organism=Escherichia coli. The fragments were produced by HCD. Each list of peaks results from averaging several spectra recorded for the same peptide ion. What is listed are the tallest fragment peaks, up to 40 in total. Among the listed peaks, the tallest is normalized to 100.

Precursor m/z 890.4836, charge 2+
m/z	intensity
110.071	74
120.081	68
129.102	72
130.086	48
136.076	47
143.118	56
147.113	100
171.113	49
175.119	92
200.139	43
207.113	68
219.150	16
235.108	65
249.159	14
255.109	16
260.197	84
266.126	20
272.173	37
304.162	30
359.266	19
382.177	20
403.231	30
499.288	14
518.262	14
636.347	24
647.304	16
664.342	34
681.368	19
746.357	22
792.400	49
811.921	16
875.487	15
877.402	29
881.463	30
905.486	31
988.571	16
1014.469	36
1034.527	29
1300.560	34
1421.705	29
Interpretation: AVEGGLHQIETASGAVLK
Conf.: 0.99
Other contenders: nothing close
Modified residues: none
Formula: C77H130N22O26
Explained intensity: 49%
Bond coverage: 8 of 17
Source protein: Alkyl hydroperoxide reductase subunit F (ahpF, P35340)
Location: 297-314
Order not shown by the fragments: A1-V2, E3-H7, T11-A15
Marked peaks:
147.113,y1
260.197,y2
359.266,y3
875.487,y9
988.571,y10
171.113,b2
664.342,b7
792.400,b8
905.486,b9
1034.527,b10
1421.705,b15
129.102,y1-H2O
130.086,y1-NH3
143.118,a2
636.347,a7
266.126,int(HQ)
110.071,imm(H)